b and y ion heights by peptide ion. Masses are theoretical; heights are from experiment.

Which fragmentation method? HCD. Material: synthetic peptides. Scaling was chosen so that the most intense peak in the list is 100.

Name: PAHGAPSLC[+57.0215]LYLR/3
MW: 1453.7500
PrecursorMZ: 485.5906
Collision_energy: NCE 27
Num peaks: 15
175.119 15 y1
288.203 17 y2
309.653 7 b7(2+)
362.694 28 y5(2+)
366.195 7 b8(2+)
434.215 38 b5
446.211 12 b9(2+)
451.266 88 y3
511.279 12 y8(2+)
564.350 100 y4
618.299 51 b7
724.381 98 y5
731.383 47 b8
837.465 11 y6
891.414 11 b9

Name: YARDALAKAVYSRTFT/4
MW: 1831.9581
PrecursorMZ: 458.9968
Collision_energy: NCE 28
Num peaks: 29
120.066 92 y1
235.108 7 b2
253.622 5 b4(2+)
267.134 4 y2
345.682 5 b6(2+)
387.693 5 y6(2+)
445.248 14 b8(2+)
480.767 48 b9(2+)
489.269 39 b13(3+)
506.236 7 b4
522.951 79 b14(3+)
524.283 16 y4
530.301 50 b10(2+)
533.626 16 y14(3+)
536.793 8 y9(2+)
557.306 100 y15(3+)
571.974 65 b15(3+)
572.311 70 y10(2+)
577.273 30 b5
611.315 73 y5
611.833 7 b11(2+)
690.357 24 b6
733.399 7 b13(2+)
761.394 43 b7
774.378 43 y6
783.923 13 b14(2+)
873.446 16 y7
889.489 9 b8
944.484 12 y8

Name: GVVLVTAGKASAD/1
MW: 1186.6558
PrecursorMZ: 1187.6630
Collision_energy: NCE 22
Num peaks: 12
468.318 17 b5
491.246 14 y5
548.267 34 y6
569.366 15 b6
619.305 24 y7
640.403 22 b7
697.424 14 b8
720.352 34 y8
825.519 40 b9
896.556 100 b10
983.588 54 b11
1054.625 93 b12

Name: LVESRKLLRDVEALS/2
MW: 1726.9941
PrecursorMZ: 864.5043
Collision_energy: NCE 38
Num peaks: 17
106.050 5 y1
213.160 52 b2
219.134 13 y2
342.202 8 b3
548.353 26 b9(2+)
585.336 15 b5
605.867 100 b10(2+)
650.391 10 y11(2+)
655.401 8 b11(2+)
693.907 84 y12(2+)
719.922 93 b12(2+)
755.441 31 b13(2+)
811.983 38 b14(2+)
826.515 13 b7
939.599 8 b8
1015.578 16 y9
1143.673 33 y10

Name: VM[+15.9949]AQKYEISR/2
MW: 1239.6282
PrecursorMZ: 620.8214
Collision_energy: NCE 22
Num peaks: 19
175.119 12 y1
247.111 68 b2
262.151 14 y2
318.148 27 b3
375.235 27 y3
446.207 28 b4
462.251 11 y7(2+)
497.769 47 y8(2+)
504.278 17 y4
571.287 46 y9(2+)
574.302 13 b5
667.341 68 y5
737.365 10 b6
795.436 46 y6
866.408 19 b7
923.495 27 y7
979.492 11 b8
994.532 100 y8
1066.524 10 b9

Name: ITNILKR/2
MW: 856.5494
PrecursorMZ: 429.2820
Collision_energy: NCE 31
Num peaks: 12
175.119 31 y1
215.139 22 b2
265.195 1 y4(2+)
303.214 10 y2
322.216 15 y5(2+)
329.182 12 b3
372.740 54 y6(2+)
416.298 45 y3
442.266 4 b4
529.382 25 y4
643.425 100 y5
744.473 75 y6

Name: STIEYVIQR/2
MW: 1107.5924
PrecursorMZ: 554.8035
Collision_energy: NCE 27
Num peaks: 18
175.119 7 y1
189.087 21 b2
302.171 6 b3
303.178 11 y2
339.700 2 y5(2+)
404.222 1 y6(2+)
416.262 26 y3
431.214 11 b4
460.764 9 y7(2+)
511.287 1 y8(2+)
515.330 33 y4
594.277 3 b5
678.393 92 y5
693.345 2 b6
806.429 1 b7
807.436 100 y6
920.520 39 y7
1021.568 1 y8